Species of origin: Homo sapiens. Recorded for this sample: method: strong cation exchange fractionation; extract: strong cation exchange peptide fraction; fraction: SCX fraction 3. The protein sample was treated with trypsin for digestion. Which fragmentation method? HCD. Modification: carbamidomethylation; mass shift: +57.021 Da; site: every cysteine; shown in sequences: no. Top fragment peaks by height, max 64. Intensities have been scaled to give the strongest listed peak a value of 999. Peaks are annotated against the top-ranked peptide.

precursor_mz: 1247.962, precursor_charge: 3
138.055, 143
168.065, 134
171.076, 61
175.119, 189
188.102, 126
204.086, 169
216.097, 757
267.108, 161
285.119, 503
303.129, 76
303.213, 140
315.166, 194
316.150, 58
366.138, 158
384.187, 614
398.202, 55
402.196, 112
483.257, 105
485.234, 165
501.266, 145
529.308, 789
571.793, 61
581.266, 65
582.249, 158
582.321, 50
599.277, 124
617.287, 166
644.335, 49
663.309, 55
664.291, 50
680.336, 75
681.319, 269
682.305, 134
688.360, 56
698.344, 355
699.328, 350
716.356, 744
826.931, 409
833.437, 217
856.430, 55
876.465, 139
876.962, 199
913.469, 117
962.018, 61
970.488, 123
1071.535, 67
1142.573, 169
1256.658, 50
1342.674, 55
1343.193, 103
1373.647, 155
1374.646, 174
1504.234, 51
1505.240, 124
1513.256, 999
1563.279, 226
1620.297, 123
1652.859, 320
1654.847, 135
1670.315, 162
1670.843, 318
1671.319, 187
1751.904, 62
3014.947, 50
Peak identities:
175.119 → y(1) +R
303.213 → y(2) +K
529.308 → y(4) +PE
644.335 → y(5) +D
913.469 → y(8) +PTA
970.488 → y(9) +G
1071.535 → y(10) +T
1142.573 → y(11) +A
571.793 → y(11)²⁺
1652.859 → y(16)
826.931 → y(16)²⁺
876.465 → y(17)²⁺ +V
1513.256 → y(29)²⁺
216.097 → b(2) +NT
303.129 → b(3) +S
402.196 → b(4) +V
617.287 → b(6) +TN
716.356 → b(7) +V
285.119 → b(3)-H2O
384.187 → b(4)-H2O
485.234 → b(5)-H2O
599.277 → b(6)-H2O
698.344 → b(7)-H2O
699.328 → b(7)-NH3
188.102 → a(2)
688.360 → a(7)
315.166 → internal-VTN
398.202 → internal-PTQA
582.321 → internal-PTQAIA
876.962 → y(17)²⁺ 13C
First choice: NTSVTNVPNMSQMQTSVGIVPTQAIATGPTADPEKR isolated at M+1, probability 0.80 / none of these, probability 0.20
Precursor neutral mass: 3740.864 Da (M+1 peak)